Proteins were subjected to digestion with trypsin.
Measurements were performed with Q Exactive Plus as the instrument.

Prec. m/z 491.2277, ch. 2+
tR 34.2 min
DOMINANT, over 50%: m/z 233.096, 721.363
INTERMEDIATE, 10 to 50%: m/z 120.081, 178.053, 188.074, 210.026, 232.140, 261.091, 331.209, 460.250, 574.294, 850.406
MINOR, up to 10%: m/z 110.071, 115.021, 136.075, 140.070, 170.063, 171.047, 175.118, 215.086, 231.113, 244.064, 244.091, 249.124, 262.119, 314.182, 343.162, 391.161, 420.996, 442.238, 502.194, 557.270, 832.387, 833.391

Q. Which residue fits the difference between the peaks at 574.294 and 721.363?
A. The match is phenylalanine (F): gap 147.069, residue mass 147.068.

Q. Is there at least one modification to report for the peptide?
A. No modification to report.

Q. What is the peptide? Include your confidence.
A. MEFNEVGR (very high, 99%)

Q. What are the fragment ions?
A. y6 = 721.363 | a2 = 233.096 | y5 = 574.294 | b2 = 261.091 | y7 = 850.406 | immonium F = 120.081 | y3 = 331.209 | y4 = 460.250 | y2 = 232.140 | y7-18+i = 833.391 | int FN = 262.119 | y1 = 175.118 | y5-17 = 557.270 | y7-18 = 832.387 | int EFN = 391.161 | int NE = 244.091 | y3-17 = 314.182 | y4-18 = 442.238 | int NEV = 343.162